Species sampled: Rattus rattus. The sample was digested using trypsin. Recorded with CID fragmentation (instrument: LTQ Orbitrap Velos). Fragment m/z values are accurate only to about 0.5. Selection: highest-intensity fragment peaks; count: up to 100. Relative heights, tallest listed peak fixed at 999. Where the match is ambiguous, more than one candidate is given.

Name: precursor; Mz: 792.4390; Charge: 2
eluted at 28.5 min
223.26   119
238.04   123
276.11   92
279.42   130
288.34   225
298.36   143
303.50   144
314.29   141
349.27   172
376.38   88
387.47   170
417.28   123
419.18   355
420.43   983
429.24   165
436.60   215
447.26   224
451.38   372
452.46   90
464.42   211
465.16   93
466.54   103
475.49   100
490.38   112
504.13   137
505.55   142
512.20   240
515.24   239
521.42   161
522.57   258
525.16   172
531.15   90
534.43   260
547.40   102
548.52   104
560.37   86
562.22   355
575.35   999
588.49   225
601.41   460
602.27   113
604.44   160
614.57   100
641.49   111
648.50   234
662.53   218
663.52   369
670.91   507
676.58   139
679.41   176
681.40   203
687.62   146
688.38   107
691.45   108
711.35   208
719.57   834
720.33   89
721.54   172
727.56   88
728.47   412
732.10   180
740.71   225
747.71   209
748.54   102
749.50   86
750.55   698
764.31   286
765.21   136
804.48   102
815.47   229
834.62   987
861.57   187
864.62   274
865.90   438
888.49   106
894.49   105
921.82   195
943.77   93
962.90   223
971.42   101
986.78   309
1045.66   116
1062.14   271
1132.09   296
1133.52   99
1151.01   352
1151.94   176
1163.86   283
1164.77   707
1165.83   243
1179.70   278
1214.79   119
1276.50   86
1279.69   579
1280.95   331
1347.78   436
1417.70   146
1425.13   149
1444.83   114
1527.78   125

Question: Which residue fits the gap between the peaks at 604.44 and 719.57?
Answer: They sit 115.13 apart, and that matches aspartate (D) (residue mass 115.03).

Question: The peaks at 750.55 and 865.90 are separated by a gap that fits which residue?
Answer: Gap of 115.35 observed, consistent with residue mass 115.03 for aspartate (D).

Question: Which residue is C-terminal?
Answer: Lysine (K)

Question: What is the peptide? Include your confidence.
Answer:
#1 (+304.21)-DIADDEVAK(+304.21) [0.90]

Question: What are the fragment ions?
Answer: 420.43 [b1], 451.38 [y1], 452.46 [y1 isotope], 505.55 [a2 or y2-NH3], 522.57 [y2], 604.44 [b3], 719.57 [b4], 750.55 [y4], 834.62 [b5], 865.90 [y5], 1133.52 [b8], 1164.77 [y8], 1165.83 [y8 isotope]

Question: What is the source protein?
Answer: Spectrin repeat containing nuclear envelope protein 1 (Syne1, A0ABK0LEP2, Rattus norvegicus), residues 7276 to 7284; the same sequence is also encoded elsewhere (other genes: 1).

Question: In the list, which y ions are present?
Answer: y1, y2, y4, y5 and y8.